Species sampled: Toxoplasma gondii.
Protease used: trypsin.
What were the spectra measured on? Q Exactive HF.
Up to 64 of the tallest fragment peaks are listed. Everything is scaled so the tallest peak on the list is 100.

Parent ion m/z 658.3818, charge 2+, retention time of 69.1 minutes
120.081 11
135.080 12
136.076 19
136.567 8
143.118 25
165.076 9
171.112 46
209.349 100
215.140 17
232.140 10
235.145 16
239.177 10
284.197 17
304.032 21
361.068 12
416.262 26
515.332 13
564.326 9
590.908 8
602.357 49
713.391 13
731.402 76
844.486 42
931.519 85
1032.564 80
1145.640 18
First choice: VALTSIESVALGR
ID confidence: very strong
Monoisotopic mass: 1314.7507 Da | Mass error: -1.3 ppm | Matched intensity: 70% | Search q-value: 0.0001 | From protein: Uncharacterized protein (TGME49_311890, A0A125YWZ8) | Residues: 311-323 | Organism: Toxoplasma gondii | Precursor neutral mass: 1314.749 Da | Stretches of unproven order: V1-A2, A10-L11, G12-R13
Annotated peaks:
120.081 11 ?
135.080 12 ?
136.076 19 ?
136.567 8 ?
143.118 25 a2
165.076 9 ?
171.112 46 b2
209.349 100 ?
215.140 17 LT internal
232.140 10 y2
235.145 16 ?
239.177 10 ?
284.197 17 b3
304.032 21 ?
361.068 12 ?
416.262 26 y4
515.332 13 y5
564.326 9 y11-H2O^2
590.908 8 ?
602.357 49 y6
713.391 13 y7-H2O
731.402 76 y7
844.486 42 y8
931.519 85 y9
1032.564 80 y10
1145.640 18 y11